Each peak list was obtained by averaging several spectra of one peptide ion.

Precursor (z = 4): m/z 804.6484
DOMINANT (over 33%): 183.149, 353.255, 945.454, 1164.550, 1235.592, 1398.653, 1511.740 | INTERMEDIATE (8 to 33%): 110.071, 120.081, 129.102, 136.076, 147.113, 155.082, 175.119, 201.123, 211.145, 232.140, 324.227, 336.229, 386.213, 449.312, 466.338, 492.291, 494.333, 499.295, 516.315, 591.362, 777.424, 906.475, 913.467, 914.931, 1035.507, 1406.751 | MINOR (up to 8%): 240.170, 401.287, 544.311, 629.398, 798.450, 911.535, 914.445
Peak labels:
120.081 → imm F
136.076 → imm Y
155.082 → internal GP
175.119 → y1
183.149 → internal PL-CO
201.123 → internal VT
211.145 → internal PL
232.140 → y2
324.227 → internal PLL
492.291 → y4
591.362 → y5
777.424 → y7
906.475 → y8
1035.507 → y9
1164.550 → y10
1235.592 → y11
1398.653 → y12
1511.740 → y13
Match: NM[Oxidation]VTQWGFSEKLGPLLYAEEEGEVFLGR (likely, 65%) or NMVTQW[Oxidation]GFSEKLGPLLYAEEEGEVFLGR (unlikely, 20%)
Too few site-determining ions to place the modification firmly.
Protein match: ATP-dependent zinc metalloprotease FtsH (ftsH, P0AAI3)
Protein positions: 502-529
Taxon: Escherichia coli

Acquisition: The sample analysed here came from Escherichia coli. MS/MS fragmentation: HCD.